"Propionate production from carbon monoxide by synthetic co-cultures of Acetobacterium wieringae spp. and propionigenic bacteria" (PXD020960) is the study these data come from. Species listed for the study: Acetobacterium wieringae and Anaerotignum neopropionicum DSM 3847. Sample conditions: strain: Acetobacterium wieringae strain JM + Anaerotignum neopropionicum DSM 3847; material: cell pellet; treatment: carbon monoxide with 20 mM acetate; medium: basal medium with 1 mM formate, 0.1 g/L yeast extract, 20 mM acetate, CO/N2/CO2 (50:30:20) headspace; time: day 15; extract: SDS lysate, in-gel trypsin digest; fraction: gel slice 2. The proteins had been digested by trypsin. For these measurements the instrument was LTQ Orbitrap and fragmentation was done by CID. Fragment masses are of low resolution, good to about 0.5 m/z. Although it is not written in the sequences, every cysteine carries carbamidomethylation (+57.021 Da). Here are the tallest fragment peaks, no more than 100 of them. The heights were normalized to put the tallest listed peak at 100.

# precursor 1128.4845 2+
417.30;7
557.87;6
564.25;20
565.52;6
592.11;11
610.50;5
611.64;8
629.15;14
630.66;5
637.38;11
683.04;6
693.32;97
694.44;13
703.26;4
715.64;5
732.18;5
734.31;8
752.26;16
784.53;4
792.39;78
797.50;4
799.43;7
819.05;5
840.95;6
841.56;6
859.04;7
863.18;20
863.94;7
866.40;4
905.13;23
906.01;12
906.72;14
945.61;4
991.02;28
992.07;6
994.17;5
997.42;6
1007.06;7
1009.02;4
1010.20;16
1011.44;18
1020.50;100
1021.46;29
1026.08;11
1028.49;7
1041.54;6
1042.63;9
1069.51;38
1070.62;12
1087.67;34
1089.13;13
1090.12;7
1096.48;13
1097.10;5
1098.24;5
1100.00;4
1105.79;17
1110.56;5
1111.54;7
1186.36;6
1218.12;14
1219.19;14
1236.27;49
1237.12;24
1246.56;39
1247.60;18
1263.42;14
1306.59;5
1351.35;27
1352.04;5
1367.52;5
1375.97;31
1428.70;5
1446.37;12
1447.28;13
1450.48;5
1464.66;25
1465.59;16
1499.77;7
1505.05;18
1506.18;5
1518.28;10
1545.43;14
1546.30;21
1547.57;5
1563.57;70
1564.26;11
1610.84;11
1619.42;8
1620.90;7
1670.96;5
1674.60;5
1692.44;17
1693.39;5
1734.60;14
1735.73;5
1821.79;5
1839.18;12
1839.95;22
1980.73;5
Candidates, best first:
  CDM(+15.99)VDDEELLDLVEM(+15.99)EIR [99%]
Calculated mass: 2254.9644 Da
Precursor error: -4.4 ppm
Explained intensity: 55%
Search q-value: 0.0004
Observed mass: 2254.954 Da
Assigned peaks:
417.30 y3
564.25 y4
637.38 b5
693.32 y5
694.44 y5 iso1
734.31 b6-H2O
752.26 b6
792.39 y6
863.18 b7-H2O
991.02 y16^2
1010.20 b8
1020.50 y8
1021.46 y8 iso1
1236.27 b10
1237.12 b10 iso1
1246.56 y10
1247.60 y10 iso1
1351.35 b11
1375.97 y11
1464.66 b12
1465.59 b12 iso1
1563.57 b13
1674.60 b14-H2O
1692.44 b14
1693.39 b14 iso1
1734.60 y14
1735.73 y14 iso1
1821.79 b15-H2O
1839.95 b15